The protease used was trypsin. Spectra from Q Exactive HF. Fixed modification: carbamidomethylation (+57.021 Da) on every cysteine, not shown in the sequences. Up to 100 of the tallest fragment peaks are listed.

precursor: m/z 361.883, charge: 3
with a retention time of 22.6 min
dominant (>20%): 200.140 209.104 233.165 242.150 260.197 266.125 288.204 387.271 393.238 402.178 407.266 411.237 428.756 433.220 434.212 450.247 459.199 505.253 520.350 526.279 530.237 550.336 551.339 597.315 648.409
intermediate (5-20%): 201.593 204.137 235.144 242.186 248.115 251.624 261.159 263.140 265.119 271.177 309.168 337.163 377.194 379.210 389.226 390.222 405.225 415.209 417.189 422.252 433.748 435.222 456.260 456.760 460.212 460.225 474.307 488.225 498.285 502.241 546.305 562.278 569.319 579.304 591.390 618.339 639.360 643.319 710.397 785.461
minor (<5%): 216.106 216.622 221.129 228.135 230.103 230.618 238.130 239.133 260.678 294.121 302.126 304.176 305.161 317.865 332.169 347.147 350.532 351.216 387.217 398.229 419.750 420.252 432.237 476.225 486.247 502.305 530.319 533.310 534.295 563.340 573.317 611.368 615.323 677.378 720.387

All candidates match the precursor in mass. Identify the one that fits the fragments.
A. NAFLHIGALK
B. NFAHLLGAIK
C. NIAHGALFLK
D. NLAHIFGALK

Answer C: NIAHGALFLK. A count of matched b and y ions gives 1 for A, 1 for B, 12 for C and 6 for D.

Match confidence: confident, 99%
Peaks accounted for:
y6 648.41
y3 407.27
y7 2+ 393.24
y2 260.20
y8 2+ 428.76
a2 200.14
int(AHG) 266.13
y4 520.35
int(GAL) 242.15
int(IAHG) 379.21
int(AHGA) 337.16
y3 2+ 204.14
a3 271.18
y2-H2O 242.19
y5 591.39
y7 785.46
b5-NH3 476.23
y4 2+ 260.68
b2 228.14
b7 677.38